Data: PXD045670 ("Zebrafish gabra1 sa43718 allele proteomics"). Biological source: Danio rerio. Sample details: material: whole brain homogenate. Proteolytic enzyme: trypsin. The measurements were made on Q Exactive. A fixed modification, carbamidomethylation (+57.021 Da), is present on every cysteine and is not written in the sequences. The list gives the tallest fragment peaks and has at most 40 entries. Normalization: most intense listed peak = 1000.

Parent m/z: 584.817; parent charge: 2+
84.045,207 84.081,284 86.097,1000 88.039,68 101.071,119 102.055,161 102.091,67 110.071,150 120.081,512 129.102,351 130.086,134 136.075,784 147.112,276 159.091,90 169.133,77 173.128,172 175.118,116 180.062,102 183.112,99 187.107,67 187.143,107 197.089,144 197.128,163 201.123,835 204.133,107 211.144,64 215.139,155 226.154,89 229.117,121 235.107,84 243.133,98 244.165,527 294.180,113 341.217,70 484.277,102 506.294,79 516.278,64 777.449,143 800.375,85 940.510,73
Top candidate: DLYGTLYVPK (confidence 0.99)
Mods: none
Formula: C56H85N11O16
Theoretical neutral mass: 1167.6176 Da
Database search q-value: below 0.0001
Organism: Danio rerio
Peak identities: y1+ (147.112) | y2+ (244.165) | y4+ (506.294) | y7+ (777.449) | y8+ (940.510) | b2+ (229.117) | y1-H2O+ (129.102) | y1-NH3+ (130.086) | y2-H2O+ (226.154) | a1+ (88.039) | a2+ (201.123) | internal-VP-CO (169.133) | internal-TL-CO (187.143) | internal-VP (197.128) | internal-TL (215.139) | immonium K-NH3 (84.081) | immonium L/I (86.097) | immonium Y (136.075)